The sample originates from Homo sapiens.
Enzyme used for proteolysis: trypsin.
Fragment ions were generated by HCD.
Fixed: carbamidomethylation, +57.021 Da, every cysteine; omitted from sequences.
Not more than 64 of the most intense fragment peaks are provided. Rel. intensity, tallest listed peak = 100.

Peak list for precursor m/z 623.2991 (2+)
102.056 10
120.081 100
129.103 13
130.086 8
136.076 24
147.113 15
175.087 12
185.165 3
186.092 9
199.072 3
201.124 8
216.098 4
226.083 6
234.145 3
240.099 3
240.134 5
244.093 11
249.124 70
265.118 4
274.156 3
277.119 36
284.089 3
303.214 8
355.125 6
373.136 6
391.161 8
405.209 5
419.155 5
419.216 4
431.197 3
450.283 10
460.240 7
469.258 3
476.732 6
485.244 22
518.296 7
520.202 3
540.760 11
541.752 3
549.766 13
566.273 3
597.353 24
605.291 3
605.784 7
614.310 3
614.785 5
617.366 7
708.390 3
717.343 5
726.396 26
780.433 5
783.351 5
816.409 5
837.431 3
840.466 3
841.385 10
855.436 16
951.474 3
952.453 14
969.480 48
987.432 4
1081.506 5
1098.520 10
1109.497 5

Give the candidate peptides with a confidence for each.
FENEEFFRK, 0.99

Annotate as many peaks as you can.
102.06 is Imm-E; 120.08 is Imm-F; 129.10 is y1-H2O; 130.09 is y1-NH3; 147.11 is y1; 216.10 is internal EN-CO; 226.08 is internal EN-H2O; 244.09 is internal EN; 249.12 is a2; 277.12 is b2; 303.21 is y2; 355.13 is internal ENE-H2O; 373.14 is internal ENE; 391.16 is b3; 419.22 is y6-H2O++; 450.28 is y3; 476.73 is y7-NH3++; 485.24 is y7++; 520.20 is b4; 540.76 is y8-H2O++; 549.77 is y8++; 597.35 is y4; 614.79 is parent-NH3++; 708.39 is y5-H2O; 726.40 is y5; 837.43 is y6-H2O; 855.44 is y6; 951.47 is y7-H2O; 952.45 is y7-NH3; 969.48 is y7; 1081.51 is y8-NH3; 1098.52 is y8

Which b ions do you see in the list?
b2, b3 and b4.

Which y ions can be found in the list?
y1, y2, y3, y4, y5, y6, y7 and y8.

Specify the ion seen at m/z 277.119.
The peak at m/z 277.119 belongs to b2, i.e. the first 2 residues (FE), charge 1+.